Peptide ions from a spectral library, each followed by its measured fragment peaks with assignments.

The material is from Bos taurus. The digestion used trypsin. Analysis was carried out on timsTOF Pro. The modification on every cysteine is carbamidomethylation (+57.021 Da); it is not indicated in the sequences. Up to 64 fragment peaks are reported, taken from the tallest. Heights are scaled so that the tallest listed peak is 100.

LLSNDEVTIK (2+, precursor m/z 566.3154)
229.12 (2.5)
244.09 (2.2)
276.13 (2.3)
292.10 (2.4)
312.16 (2.7)
317.11 (13.2) SND internal
329.14 (2.3)
342.04 (2.7)
361.24 (2.2) y3
391.05 (2.1)
392.68 (2.8)
416.25 (2.0)
421.69 (3.9)
422.22 (2.5)
428.25 (2.4) b4
429.12 (5.4)
430.19 (2.3) LSND internal
444.22 (3.0) y8-H2O^2+
446.14 (12.5) SNDE internal
460.31 (8.4) y4
480.74 (2.1)
488.20 (3.0)
493.76 (2.1)
496.20 (2.3)
505.28 (2.6)
509.76 (2.2) y9^2+
513.23 (2.3)
525.26 (2.0) b5-H2O
527.74 (2.0)
528.21 (4.2)
529.18 (3.0)
529.26 (2.6)
532.25 (2.2)
535.31 (2.0)
557.31 (3.2) prec-H2O^2+
559.22 (3.5)
575.20 (2.3)
589.35 (3.0) y5
590.36 (5.4)
611.23 (2.3)
628.26 (6.2)
628.30 (2.0)
646.27 (11.0)
657.35 (2.5)
671.34 (2.3)
678.87 (3.2)
697.32 (2.1)
704.37 (13.2) y6
714.41 (2.1)
739.38 (4.5)
741.34 (7.4)
759.36 (2.7)
772.26 (2.1)
818.42 (19.2) y7
887.44 (6.1) y8-H2O
905.45 (100.0) y8
906.39 (2.1)
916.45 (2.8)
917.44 (2.3)
959.46 (2.0)
1001.49 (3.3) y9-NH3
1018.53 (9.5) y9
1019.55 (9.8) y9 M+1
1078.56 (2.1)
Probability: 99%